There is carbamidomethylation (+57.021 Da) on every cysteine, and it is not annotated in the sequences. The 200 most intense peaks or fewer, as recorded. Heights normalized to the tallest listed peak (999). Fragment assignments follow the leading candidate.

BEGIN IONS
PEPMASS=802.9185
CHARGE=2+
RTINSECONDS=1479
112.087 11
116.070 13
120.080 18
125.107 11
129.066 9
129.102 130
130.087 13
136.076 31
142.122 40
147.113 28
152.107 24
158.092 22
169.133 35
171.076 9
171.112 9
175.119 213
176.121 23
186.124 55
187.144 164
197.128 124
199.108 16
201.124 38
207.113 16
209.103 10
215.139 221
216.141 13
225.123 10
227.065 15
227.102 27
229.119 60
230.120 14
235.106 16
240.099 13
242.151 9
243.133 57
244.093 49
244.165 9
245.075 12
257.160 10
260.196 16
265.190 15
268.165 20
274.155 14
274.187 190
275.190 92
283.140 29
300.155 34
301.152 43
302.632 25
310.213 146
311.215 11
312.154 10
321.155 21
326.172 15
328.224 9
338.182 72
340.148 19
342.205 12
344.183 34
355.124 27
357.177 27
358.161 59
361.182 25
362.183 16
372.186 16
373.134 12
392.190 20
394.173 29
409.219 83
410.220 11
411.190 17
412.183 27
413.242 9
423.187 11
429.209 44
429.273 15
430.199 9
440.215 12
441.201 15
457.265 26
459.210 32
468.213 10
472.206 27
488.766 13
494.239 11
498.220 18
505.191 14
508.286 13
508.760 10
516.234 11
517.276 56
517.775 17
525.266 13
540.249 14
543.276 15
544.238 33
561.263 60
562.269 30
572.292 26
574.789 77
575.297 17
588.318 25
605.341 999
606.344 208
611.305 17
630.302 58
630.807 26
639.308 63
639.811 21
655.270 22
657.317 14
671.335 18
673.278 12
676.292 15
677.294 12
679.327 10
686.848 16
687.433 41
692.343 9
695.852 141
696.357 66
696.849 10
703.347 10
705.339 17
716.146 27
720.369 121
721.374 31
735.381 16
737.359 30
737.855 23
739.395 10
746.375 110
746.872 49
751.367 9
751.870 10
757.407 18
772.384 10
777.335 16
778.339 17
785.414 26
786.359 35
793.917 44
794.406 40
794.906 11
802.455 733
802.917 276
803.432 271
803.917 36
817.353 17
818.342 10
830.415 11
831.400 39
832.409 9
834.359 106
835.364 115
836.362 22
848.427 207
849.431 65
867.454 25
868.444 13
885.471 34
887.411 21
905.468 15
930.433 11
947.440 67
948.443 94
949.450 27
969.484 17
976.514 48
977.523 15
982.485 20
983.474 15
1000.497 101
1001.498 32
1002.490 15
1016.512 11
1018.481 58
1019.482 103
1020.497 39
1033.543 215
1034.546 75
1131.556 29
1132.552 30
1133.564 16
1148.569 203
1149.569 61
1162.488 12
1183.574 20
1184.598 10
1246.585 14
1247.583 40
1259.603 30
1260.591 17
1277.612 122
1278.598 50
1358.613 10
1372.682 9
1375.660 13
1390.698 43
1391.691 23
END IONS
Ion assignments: 175.119 is y1; 338.182 is y2; 409.219 is y3; 508.286 is y4; 605.341 is y5; 720.369 is y6; 848.427 is y7; 976.514 is y8; 488.766 is y8^2; 1033.543 is y9; 517.276 is y9^2; 1148.569 is y10; 574.789 is y10^2; 1277.612 is y11; 639.308 is y11^2; 1390.698 is y12; 695.852 is y12^2; 746.375 is y13^2; 215.139 is b2; 328.224 is b3; 457.265 is b4; 572.292 is b5; 757.407 is b7; 885.471 is b8; 1000.497 is b9; 158.092 is y1-NH3; 321.155 is y2-NH3; 392.190 is y3-NH3; 588.318 is y5-NH3; 703.347 is y6-NH3; 830.415 is y7-H2O; 831.400 is y7-NH3; 1016.512 is y9-NH3; 508.760 is y9-NH3^2; 1259.603 is y11-H2O; 1260.591 is y11-NH3; 630.302 is y11-H2O^2; 1372.682 is y12-H2O; 686.848 is y12-H2O^2; 197.128 is b2-H2O; 310.213 is b3-H2O; 611.305 is b6-H2O; 739.395 is b7-H2O; 867.454 is b8-H2O; 868.444 is b8-NH3; 982.485 is b9-H2O; 983.474 is b9-NH3; 187.144 is a2; 429.273 is a4; 793.917 is p-H2O^2; 794.406 is p-NH3^2; 802.917 is p^2; 171.112 is internal VA; 186.124 is internal GK; 207.113 is internal AY-CO; 225.123 is internal LE-H2O; 227.065 is internal ED-H2O; 235.106 is internal AY; 243.133 is internal LE; 244.093 is internal QD; 245.075 is internal ED; 257.160 is internal KQ; 268.165 is internal PVA; 301.152 is internal DGK; 312.154 is internal DPV; 326.172 is internal TLE-H2O; 340.148 is internal LED-H2O; 344.183 is internal TLE; 358.161 is internal LED; 372.186 is internal KQD; 429.209 is internal DGKQ; 440.215 is internal QDPV; 459.210 is internal TLED; 112.087 is imm. R-NH3; 136.076 is imm. Y; 176.121 is y1 iso1; 216.141 is b2 iso1; 311.215 is b3-H2O iso1; 410.220 is y3 iso1; 517.775 is y9^2 iso1; 606.344 is y5 iso1; 630.807 is y11-H2O^2 iso1; 639.811 is y11^2 iso1; 696.357 is y12^2 iso1; 721.374 is y6 iso1; 746.872 is y13^2 iso1; 794.906 is p-NH3^2 iso1; 832.409 is y7-NH3 iso1; 849.431 is y7 iso1; 977.523 is y8 iso1; 1001.498 is b9 iso1; 1034.546 is y9 iso1; 1149.569 is y10 iso1; 1391.691 is y12 iso1
Leading candidate: LTLEDGKQDPVAYR
ID confidence: secure, 99%
Not ruled out: none found
Theoretical neutral mass: 1603.8206 Da
Precursor error: +1.2 ppm
Share of listed intensity explained: 60%
Bonds covered: 13 of 13
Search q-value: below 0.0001
From protein: glutamine--tRNA ligase (EmuJ_000248300, A0A087W1R7)
Position in protein: 190-203
Taxon: Echinococcus multilocularis
Precursor neutral mass: 1603.822 Da
Stretches of unproven order: none
Further peaks fit a co-eluting peptide: VEQDLALGTDAEGER (2+, m/z 801.89): 229.119 is b2; 357.177 is b3; 361.182 is y3; 472.206 is b4; 561.263 is y5; 676.292 is y6; 777.335 is y7; 834.359 is y8; 947.440 is y9; 1018.481 is y10; 1246.585 is y12

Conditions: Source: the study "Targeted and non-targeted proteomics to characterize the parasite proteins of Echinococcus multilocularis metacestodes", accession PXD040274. The sample comes from Echinococcus multilocularis. Conditions of this sample: material: metacestode vesicle tissue; method: nanoLC C18, Q Exactive, data-dependent label-free. The protein sample was treated with trypsin for digestion. The data were collected using HCD fragmentation.